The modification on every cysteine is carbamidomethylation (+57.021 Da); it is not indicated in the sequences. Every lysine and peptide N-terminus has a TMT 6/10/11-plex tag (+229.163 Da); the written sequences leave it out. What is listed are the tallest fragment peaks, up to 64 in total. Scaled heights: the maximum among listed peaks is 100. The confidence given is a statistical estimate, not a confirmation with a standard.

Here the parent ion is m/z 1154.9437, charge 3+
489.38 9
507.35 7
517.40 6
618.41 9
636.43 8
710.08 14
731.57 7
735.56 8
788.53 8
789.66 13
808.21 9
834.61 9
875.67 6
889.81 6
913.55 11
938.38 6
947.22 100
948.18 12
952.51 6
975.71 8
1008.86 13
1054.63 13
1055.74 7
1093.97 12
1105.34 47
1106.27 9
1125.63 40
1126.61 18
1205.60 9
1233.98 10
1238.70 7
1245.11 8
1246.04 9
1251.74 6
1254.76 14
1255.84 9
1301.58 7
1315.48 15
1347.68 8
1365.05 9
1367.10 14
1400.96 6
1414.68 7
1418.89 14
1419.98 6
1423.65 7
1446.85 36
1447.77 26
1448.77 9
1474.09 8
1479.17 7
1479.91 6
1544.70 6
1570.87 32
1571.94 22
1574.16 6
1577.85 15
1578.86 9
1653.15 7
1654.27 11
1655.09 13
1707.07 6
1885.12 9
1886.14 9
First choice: SSITLGWSKPVYDGGSDVTGYVVEMK [highly likely]
Modifications: only the fixed ones
Molecular formula: C148[13C]12H251N32[15N]3O47S
Theoretical neutral mass: 3461.8361 Da
Explained intensity: 58%
Backbone bonds with an ion: 19 of 25
Protein match: Titin (Ttn, A2ASS6)
Location: 28970-28995
Species: Mus musculus
Neutral mass: 3461.809 Da
Annotated peaks:
489.38 → a3 or y2-H2O
507.35 → y2
517.40 → b3
618.41 → b4
636.43 → y3
710.08 → b9^2
731.57 → b5
735.56 → y4
788.53 → b6
808.21 → b11^2
834.61 → y5
889.81 → b12^2
947.22 → b13^2
975.71 → b14^2
1054.63 → y7
1055.74 → y7 13C
1105.34 → b17^2
1205.60 → b19^2
1233.98 → b20^2
1245.11 → y19^2
1254.76 → y9
1255.84 → y9 13C
1315.48 → b21^2
1365.05 → b22^2
1367.10 → y21^2
1400.96 → b9-H2O
1418.89 → b9
1419.98 → b9 13C
1423.65 → y22^2
1474.09 → y23^2
1479.17 → b24^2
1544.70 → b25^2
1570.87 → y13
1571.94 → y13 13C
1574.16 → y25^2

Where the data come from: The sample under study is from Mus musculus. The sample: strain: C57BL/6 background; material: tibialis anterior muscle; health: mixed: healthy and Duchenne muscular dystrophy models; time: 16 weeks of age; multiplexed genotypes: wild type, mdx, mdx52 (3 mice each). The proteins underwent trypsin digestion. For these measurements the instrument was Q Exactive and fragmentation was done by CID. Fragment masses are of low resolution, good to about 0.5 m/z.